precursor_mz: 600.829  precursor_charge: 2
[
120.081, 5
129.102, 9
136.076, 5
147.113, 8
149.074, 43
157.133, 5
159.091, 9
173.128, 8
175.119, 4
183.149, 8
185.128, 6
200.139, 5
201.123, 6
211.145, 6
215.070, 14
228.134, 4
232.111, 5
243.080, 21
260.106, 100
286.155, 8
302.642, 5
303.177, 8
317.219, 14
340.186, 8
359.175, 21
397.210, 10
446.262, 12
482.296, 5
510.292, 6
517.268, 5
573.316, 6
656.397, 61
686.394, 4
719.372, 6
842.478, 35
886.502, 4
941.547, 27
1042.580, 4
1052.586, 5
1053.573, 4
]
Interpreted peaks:
* 147.113 = y1 +K
* 317.219 = y3 +GI
* 446.262 = y4 +E
* 656.397 = y6 +PI
* 842.478 = y7 +W
* 941.547 = y8 +V
* 260.106 = b2 +MQ
* 359.175 = b3 +V
* 129.102 = y1-18
* 1052.586 = y9-17
* 243.080 = b2-17
* 232.111 = a2
* 183.149 = internal PI-28
* 200.139 = internal QV-28
* 211.145 = internal PI
* 228.134 = internal QV
* 286.155 = internal VW
* 340.186 = internal PIE
* 397.210 = internal PIEG
* 510.292 = internal PIEGI
* 159.091 = Imm-W
Top hit: MQVWPIEGIK, probability 99%
Modified residues: none
Formula: C56H89N13O14S
Explained intensity: 72%
Cleavages seen: 6 of 9
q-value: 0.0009
Peptide ends: one end was not made by the enzyme
Residues whose order the peaks leave open: M1-Q2, P5-I6, G8-I9

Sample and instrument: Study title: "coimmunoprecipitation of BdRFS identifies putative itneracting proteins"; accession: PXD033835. Species sampled: Brachypodium distachyon. Sample conditions: material: leaf; health: healthy; extract: co-immunoprecipitation eluate, in-gel trypsin digest. Digestion of the proteins employed trypsin. These are HCD spectra acquired on Q Exactive HF.